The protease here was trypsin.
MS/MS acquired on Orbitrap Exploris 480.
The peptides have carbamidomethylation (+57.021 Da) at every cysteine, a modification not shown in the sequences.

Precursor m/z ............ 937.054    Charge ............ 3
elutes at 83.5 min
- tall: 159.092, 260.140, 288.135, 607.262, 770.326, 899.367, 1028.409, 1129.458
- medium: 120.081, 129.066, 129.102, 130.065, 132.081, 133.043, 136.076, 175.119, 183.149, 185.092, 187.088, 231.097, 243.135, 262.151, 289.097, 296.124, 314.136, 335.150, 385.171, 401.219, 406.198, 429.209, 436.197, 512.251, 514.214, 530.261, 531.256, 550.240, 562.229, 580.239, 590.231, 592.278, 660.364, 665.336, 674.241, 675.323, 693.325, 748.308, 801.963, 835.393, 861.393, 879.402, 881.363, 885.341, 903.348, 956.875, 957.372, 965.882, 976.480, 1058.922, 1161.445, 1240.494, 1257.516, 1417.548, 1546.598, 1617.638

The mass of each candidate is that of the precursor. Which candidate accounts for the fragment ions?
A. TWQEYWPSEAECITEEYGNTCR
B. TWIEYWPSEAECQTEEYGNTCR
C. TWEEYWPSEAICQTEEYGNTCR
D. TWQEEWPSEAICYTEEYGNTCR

B, which is TWIEYWPSEAECQTEEYGNTCR.

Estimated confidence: firm
Peak assignments:
ion	m/z
y1	175.119
y2	335.150
y3	436.197
y4	550.240
y5	607.262
y6	770.326
y7	899.367
y8	1028.409
y9	1129.458
y10	1257.516
y11	1417.548
y12	1546.598
y13	1617.638
y16^2	965.882
y17^2	1058.922
b2	288.135
b3	401.219
b4	530.261
b5	693.325
b6	879.402
y5-NH3	590.231
y7-H2O	881.363
y10-NH3	1240.494
y16-H2O^2	956.875
y16-NH3^2	957.372
b4-H2O	512.251
b6-H2O	861.393
a2	260.140
internal PS	185.092
internal TE	231.097
internal IE	243.135
internal CQ	289.097
internal PSE-H2O	296.124
internal PSE	314.136
internal PSEA	385.171
internal IEY	406.198
internal PSEAE	514.214
internal WIEY	592.278
internal PSEAEC	674.241
imm. C(cam)	133.043
imm. Y	136.076
imm. W	159.092